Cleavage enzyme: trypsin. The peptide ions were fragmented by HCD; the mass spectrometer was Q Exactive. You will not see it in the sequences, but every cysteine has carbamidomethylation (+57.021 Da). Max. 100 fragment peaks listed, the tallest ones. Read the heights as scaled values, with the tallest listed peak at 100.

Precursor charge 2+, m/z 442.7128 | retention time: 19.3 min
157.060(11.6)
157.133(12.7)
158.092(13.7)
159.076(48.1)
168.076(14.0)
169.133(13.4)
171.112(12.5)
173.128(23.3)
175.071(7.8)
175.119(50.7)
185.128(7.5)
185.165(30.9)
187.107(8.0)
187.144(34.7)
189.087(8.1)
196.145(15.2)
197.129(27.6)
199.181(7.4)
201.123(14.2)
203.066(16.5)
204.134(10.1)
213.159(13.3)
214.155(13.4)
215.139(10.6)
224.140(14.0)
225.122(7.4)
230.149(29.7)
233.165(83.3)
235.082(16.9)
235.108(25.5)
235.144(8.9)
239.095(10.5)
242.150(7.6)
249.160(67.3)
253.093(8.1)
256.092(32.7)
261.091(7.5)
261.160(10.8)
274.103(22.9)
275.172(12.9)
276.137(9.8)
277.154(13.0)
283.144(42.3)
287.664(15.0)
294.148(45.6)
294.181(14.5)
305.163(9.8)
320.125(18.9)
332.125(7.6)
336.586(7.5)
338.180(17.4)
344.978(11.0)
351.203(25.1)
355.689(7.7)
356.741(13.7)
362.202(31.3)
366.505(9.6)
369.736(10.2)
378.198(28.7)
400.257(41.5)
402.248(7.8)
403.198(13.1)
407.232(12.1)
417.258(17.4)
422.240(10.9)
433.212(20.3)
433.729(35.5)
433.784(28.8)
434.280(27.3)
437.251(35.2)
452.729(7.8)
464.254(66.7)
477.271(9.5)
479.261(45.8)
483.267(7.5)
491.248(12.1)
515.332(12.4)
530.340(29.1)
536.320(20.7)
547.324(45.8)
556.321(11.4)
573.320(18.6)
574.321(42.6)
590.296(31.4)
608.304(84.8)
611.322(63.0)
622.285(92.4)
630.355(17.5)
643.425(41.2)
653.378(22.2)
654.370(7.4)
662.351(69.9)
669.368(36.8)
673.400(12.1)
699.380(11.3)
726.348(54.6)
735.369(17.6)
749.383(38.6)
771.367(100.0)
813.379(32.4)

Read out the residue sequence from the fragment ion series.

The precursor has m/z 442.7128 and charge 2+, which gives a neutral mass of 883.411 Da.

y series, C-terminal residue first, counted from water plus a proton (19.018):
y2 294.148: +275.130 = perhaps F + Q, or K + M(+15.99) (order unknown)
y3 407.232: +113.084 = L/I
y4 464.254: +57.022 = G
y5 611.322: +147.068 = F
y6 726.348: +115.026 = D
y7 813.379: +87.031 = S
From: last y ion; to: whole peptide (MH+); difference: 71.04 = A

Reading the b ions from the N-terminus, with a proton (1.007) as the start:
b2 159.076: +158.069 = perhaps A + S, or G + T (order unknown)
b3 274.103: +115.027 = D

What the steps support is ASDFGL(275.130 Da); they leave the rest open. L = Leu or Ile.

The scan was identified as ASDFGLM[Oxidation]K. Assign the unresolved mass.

Gap 275.130 -> M[Oxidation]K (275.130)
The whole peptide comes to 883.411 Da, against 883.411 measured.

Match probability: 0.99
Ion assignments: 159.076 b2; 230.149 y2-CH4SO; 256.092 b3-H2O; 274.103 b3; 276.137 y2-H2O; 294.148 y2; 400.257 y4-CH4SO; 407.232 y3; 464.254 y4; 547.324 y5-CH4SO; 611.322 y5; 662.351 y6-CH4SO; 726.348 y6; 749.383 y7-CH4SO; 813.379 y7